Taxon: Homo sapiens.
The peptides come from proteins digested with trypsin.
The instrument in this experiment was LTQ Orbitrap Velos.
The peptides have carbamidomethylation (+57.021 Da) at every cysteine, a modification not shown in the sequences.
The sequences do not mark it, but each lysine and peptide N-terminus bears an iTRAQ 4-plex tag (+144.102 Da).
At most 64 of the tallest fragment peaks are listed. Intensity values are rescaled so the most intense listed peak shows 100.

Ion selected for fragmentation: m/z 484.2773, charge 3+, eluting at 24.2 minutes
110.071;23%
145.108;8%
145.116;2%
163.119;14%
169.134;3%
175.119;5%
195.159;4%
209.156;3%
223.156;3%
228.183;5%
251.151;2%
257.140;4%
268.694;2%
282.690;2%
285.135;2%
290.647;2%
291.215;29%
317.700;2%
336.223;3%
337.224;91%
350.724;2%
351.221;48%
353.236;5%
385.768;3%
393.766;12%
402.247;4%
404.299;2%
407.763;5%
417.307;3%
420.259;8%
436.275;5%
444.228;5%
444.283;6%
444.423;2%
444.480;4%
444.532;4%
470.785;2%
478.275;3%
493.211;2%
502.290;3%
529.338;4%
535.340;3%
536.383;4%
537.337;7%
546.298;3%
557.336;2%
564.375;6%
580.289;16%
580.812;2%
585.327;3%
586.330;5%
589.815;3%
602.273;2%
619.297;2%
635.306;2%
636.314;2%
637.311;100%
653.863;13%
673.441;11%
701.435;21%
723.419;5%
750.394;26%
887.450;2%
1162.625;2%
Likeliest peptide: KFHIGCEK - near certain
Modifications: only the fixed ones | Backbone bonds with an ion: 7 of 7 | Protein match: Ubiquitin carboxyl-terminal hydrolase 9X (USP9X, Q93008) | Order taken from the database: none
Annotation:
  110.07 Imm-H
  145.11 tag ion
  209.16 b1++
  223.16 internal-HI-CO
  251.15 internal-HI
  257.14 internal-FH-CO
  282.69 b2++
  285.14 internal-FH
  290.65 y3++
  291.22 y1
  351.22 b3++
  402.25 y2-H2O
  407.76 b4++
  417.31 b1
  420.26 y2
  436.28 b5++
  444.23 y6++
  478.28 parent-H2O+++
  536.38 a2
  564.38 b2
  580.29 y3
  580.81 b7++
  619.30 y4-H2O
  637.31 y4
  673.44 a3
  701.44 b3
  750.39 y5
  887.45 y6